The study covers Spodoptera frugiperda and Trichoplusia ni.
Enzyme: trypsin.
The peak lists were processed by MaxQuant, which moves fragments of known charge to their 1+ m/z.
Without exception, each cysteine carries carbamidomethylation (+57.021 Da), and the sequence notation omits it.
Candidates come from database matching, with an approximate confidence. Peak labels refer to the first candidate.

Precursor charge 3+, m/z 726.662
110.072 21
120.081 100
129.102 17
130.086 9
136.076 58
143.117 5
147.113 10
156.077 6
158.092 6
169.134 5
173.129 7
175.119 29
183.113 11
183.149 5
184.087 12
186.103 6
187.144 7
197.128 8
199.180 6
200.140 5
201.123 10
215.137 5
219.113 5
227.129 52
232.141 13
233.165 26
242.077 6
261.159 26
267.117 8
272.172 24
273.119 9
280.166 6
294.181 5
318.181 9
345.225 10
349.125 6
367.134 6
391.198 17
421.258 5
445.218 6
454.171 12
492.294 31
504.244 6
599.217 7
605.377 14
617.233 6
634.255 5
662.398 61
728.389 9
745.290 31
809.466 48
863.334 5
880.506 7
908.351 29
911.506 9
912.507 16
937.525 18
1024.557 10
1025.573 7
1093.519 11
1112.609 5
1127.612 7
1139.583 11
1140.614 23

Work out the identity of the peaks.
110.072 [imm(H)], 120.081 [imm(F)], 136.076 [imm(Y)], 158.092 [y1-NH3], 175.119 [y1], 219.113 [internal AF], 232.141 [y2], 233.165 [internal IF-CO], 261.159 [internal IF], 318.181 [internal FGI], 345.225 [y3], 349.125 [b3-H2O], 367.134 [b3], 454.171 [b4], 492.294 [y4], 599.217 [b5-H2O], 605.377 [y5], 617.233 [b5], 662.398 [y6], 745.290 [b6], 809.466 [y7], 880.506 [y8], 908.351 [b7], 937.525 [y9], 1024.557 [y10], 1139.583 [y11]

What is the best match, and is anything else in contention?
1. NDHSYQYMDSGAFGIFLGR, probability 0.99